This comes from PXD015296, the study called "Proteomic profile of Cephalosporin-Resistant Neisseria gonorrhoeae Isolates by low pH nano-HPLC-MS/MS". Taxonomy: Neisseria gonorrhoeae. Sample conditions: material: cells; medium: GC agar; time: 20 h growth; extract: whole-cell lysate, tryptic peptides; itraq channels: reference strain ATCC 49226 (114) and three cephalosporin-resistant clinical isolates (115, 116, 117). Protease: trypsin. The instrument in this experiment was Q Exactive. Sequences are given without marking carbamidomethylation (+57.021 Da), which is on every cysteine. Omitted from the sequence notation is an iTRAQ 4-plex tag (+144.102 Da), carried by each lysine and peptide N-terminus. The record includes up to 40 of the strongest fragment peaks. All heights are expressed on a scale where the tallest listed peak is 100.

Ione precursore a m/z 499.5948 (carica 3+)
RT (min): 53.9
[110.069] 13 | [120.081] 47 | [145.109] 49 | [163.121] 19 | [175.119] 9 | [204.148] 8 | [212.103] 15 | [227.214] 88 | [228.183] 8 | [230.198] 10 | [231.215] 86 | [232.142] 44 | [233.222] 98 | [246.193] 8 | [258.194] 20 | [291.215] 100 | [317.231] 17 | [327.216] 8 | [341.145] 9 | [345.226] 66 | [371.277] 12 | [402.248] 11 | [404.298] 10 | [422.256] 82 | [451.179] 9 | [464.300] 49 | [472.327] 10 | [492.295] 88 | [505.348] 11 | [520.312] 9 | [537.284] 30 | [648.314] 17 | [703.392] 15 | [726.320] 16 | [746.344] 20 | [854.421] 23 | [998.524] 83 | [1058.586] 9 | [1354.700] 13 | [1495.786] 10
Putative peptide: SIFPNEQDMK
How sure: 0.99
Elemental formula: C60[13C]6H105N15[15N]2O20S
Theoretical neutral mass: 1495.7584 Da
Neutral mass: 1495.763 Da
Stretches of unproven order: P4-N5, E6-Q7
Marked peaks: 120.081 is immonium F, 145.109 is intact tag, 204.148 is a1+, 212.103 is int(PN), 232.142 is b1+, 291.215 is y1+, 317.231 is a2+, 327.216 is b2-H2O+, 341.145 is int(PNE), 345.226 is b2+, 422.256 is y2+, 464.300 is a3+, 492.295 is b3+, 537.284 is y3+, 648.314 is y4-NH3+, 703.392 is b5+